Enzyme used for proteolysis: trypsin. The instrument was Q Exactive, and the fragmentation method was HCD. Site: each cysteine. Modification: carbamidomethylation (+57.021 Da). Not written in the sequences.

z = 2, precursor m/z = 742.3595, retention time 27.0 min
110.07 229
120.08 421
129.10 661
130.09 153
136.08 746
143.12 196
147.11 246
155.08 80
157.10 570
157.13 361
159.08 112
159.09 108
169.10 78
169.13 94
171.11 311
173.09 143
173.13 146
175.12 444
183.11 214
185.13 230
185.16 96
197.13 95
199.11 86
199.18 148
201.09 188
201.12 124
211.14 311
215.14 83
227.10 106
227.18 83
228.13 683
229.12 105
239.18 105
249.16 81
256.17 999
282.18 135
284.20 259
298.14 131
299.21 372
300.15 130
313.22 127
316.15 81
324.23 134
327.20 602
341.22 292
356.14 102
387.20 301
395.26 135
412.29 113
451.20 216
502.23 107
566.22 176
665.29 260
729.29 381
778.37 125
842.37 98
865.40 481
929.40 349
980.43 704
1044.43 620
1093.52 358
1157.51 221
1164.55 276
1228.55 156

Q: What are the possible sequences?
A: VGVAIDSLYDM[Oxidation]ER
Est. probability: 0.99

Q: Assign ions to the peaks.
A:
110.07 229 ?
120.08 421 ?
129.10 661 a(2)
130.09 153 ?
136.08 746 imm Y
143.12 196 ?
147.11 246 ?
155.08 80 ?
157.10 570 b(2)
157.13 361 ?
159.08 112 ?
159.09 108 ?
169.10 78 ?
169.13 94 ?
171.11 311 ?
173.09 143 ?
173.13 146 ?
175.12 444 y(1)
183.11 214 ?
185.13 230 ?
185.16 96 ?
197.13 95 ?
199.11 86 ?
199.18 148 ?
201.09 188 ?
201.12 124 ?
211.14 311 ?
215.14 83 ?
227.10 106 ?
227.18 83 ?
228.13 683 int GVA
229.12 105 ?
239.18 105 ?
249.16 81 ?
256.17 999 b(3)
282.18 135 ?
284.20 259 int VAI
298.14 131 int IDS-H2O
299.21 372 a(4)
300.15 130 int AID
313.22 127 ?
316.15 81 int IDS
324.23 134 ?
327.20 602 b(4)
341.22 292 int GVAI
356.14 102 ?
387.20 301 y(3)-CH4SO
395.26 135 ?
412.29 113 ?
451.20 216 y(3)
502.23 107 y(4)-CH4SO
566.22 176 y(4)
665.29 260 y(5)-CH4SO
729.29 381 y(5)
778.37 125 y(6)-CH4SO
842.37 98 y(6)
865.40 481 y(7)-CH4SO
929.40 349 y(7)
980.43 704 y(8)-CH4SO
1044.43 620 y(8)
1093.52 358 y(9)-CH4SO
1157.51 221 y(9)
1164.55 276 y(10)-CH4SO
1228.55 156 y(10)

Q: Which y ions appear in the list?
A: y1, y3, y4, y5, y6, y7, y8, y9 and y10.

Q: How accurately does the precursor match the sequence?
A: The theoretical m/z is 742.3585, which gives an error of +1.3 ppm.

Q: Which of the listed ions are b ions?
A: b2, b3 and b4.